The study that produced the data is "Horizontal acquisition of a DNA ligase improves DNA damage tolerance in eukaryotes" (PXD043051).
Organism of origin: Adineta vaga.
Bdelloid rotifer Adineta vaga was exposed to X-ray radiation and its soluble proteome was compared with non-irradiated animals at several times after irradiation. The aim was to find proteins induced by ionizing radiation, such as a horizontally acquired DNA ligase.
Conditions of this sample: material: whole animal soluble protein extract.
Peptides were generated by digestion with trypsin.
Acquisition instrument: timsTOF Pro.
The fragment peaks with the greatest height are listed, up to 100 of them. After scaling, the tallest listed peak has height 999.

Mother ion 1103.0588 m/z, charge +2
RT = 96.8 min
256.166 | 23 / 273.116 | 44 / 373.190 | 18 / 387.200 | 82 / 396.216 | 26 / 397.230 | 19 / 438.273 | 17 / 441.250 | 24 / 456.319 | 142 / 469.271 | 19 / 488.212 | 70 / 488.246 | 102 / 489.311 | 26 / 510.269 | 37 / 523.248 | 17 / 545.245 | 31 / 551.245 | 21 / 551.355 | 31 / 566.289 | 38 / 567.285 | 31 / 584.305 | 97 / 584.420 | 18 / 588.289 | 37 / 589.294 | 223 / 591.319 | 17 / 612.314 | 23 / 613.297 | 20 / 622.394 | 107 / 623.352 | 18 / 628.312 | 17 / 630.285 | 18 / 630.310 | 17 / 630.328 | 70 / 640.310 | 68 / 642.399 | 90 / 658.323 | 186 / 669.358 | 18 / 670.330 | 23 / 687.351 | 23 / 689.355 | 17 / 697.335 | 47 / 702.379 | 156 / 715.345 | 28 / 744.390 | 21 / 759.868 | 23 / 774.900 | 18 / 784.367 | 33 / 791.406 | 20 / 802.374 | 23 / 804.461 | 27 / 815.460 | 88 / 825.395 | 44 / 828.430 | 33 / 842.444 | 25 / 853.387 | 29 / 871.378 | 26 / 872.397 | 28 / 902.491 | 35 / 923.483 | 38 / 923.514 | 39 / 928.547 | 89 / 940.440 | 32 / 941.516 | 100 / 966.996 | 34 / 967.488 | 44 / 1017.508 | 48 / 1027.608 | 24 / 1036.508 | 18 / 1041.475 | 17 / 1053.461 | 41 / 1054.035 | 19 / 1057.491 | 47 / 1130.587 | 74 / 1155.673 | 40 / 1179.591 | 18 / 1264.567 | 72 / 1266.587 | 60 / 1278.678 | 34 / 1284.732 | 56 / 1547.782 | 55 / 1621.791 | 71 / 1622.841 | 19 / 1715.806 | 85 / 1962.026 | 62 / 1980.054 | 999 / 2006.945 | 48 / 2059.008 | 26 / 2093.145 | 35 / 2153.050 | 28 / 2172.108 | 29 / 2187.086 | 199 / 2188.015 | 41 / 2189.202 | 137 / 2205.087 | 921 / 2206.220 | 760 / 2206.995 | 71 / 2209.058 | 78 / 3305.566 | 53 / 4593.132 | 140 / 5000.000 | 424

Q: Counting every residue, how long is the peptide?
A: Peptide length = 20 residues.

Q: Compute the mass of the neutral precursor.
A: 2204.103 Da, from (m/z − 1.00728) × 2.

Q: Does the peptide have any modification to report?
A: No reportable modification.

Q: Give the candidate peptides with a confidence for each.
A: SWVDGIGSSSVLDEMWPLVK
P(correct): 0.99

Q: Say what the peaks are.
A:
373.190,b3
456.319,y4
488.212,b4
545.245,b5
630.328,a6
640.310,b6-H2O
642.399,y5
658.323,b6
687.351,a7
697.335,b7-H2O
702.379,y12^2+
715.345,b7
784.367,b8-H2O
802.374,b8
871.378,b9-H2O
902.491,y7
1017.508,y8
1057.491,b11-H2O
1130.587,y9
1547.782,y14
2059.008,b19
2205.087,precursor